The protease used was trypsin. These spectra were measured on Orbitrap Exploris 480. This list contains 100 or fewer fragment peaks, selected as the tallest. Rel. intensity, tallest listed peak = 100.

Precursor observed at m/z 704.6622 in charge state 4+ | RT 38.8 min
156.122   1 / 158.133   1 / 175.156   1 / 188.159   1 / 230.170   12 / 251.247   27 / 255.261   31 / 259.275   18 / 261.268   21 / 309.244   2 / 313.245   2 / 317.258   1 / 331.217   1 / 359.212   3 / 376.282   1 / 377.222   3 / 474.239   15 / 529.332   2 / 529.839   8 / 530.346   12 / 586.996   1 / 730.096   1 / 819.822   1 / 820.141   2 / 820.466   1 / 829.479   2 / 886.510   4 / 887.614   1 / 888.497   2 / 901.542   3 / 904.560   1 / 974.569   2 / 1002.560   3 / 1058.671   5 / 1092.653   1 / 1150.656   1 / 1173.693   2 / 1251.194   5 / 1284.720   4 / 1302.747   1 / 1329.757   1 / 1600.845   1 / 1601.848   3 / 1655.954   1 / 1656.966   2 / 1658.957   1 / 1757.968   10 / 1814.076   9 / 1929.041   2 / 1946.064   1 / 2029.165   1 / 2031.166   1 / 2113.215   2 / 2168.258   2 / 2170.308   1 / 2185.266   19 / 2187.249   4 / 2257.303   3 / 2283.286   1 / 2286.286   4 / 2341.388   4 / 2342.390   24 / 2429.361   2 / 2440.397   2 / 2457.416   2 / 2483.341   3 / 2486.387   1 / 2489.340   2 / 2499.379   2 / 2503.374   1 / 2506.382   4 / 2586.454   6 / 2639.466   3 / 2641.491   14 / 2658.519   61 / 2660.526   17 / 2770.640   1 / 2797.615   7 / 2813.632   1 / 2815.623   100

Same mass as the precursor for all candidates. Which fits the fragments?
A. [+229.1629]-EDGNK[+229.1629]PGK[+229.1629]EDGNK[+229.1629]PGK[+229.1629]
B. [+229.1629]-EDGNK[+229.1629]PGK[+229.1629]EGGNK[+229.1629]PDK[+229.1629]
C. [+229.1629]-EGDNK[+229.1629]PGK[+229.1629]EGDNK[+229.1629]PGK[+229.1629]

A, i.e. [+229.1629]-EDGNK[+229.1629]PGK[+229.1629]EDGNK[+229.1629]PGK[+229.1629].

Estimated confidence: high
Labelled peaks:
* 230.170 = whole tag
* 331.217 = a1
* 359.212 = b1
* 376.282 = y1
* 474.239 = b2
* 529.332 = internal-GNK[+229.1629]
* 529.839 = y6²⁺
* 530.346 = y3
* 819.822 = y15³⁺
* 887.614 = y4
* 974.569 = a5
* 1002.560 = b5
* 1058.671 = y6
* 1173.693 = y7
* 1284.720 = y8-H2O
* 1302.747 = y8
* 1757.968 = b10
* 1814.076 = y11
* 1929.041 = b12
* 2286.286 = b13
* 2342.390 = y14
* 2457.416 = y15
* 2815.623 = precursor